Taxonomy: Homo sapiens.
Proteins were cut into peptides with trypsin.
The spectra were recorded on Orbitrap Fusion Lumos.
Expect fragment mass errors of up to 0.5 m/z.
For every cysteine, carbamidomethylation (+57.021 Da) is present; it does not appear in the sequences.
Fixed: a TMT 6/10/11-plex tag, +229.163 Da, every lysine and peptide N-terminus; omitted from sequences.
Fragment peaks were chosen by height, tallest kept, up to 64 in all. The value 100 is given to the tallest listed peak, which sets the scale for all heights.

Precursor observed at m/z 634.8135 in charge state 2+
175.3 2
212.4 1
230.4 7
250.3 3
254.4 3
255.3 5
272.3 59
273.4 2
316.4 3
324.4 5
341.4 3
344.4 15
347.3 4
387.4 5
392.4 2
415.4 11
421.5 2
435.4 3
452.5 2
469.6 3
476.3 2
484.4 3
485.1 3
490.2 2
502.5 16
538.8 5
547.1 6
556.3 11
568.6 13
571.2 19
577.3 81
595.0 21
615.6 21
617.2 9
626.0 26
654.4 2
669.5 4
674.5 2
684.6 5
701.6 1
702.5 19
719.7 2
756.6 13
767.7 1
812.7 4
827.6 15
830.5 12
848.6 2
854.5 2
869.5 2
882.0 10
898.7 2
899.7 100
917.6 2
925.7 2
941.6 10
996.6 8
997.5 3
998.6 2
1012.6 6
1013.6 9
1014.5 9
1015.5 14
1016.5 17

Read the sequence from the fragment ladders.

From precursor m/z 634.8135 and charge 2+, the neutral mass comes to 1267.612 Da.

b ions: N-terminus first, starting mass one proton (1.007):
b1 344.4: +343.4 = N with the terminal +229.16
b2 415.4: +71.0 = A
b3 502.5: +87.1 = S
b4 615.6: +113.1 = L/I
b5 702.5: +86.9 = S
b6 830.5: +128.0 = Q
Mass difference, last b ion to MH+ minus H2O: 420.1 = a gap, left open

That gives NASLSQ(420.1 Da); these steps do not settle the rest. I and L are not distinguished.

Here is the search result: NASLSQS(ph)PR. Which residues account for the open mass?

420.1 = S(ph)PR (calculated 420.152)
Its calculated mass is 1267.612 Da, and the precursor gives 1267.612.

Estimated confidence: 0.99
Fragment ions:
y1	175.3
y2-H2O	254.4
y2-NH3	255.3
y2	272.3
a1	316.4
y3-H3PO4	341.4
b1	344.4
a2	387.4
b2	415.4
b3-H2O	484.4
b3	502.5
y5-H3PO4	556.3
b4	615.6
parent-H2O(2+)	626.0
y6-H3PO4	669.5
b5-H2O	684.6
b5	702.5
y7-H3PO4	756.6
y8-H3PO4	827.6
b6	830.5
b7-H3PO4	899.7
b8-H3PO4	996.6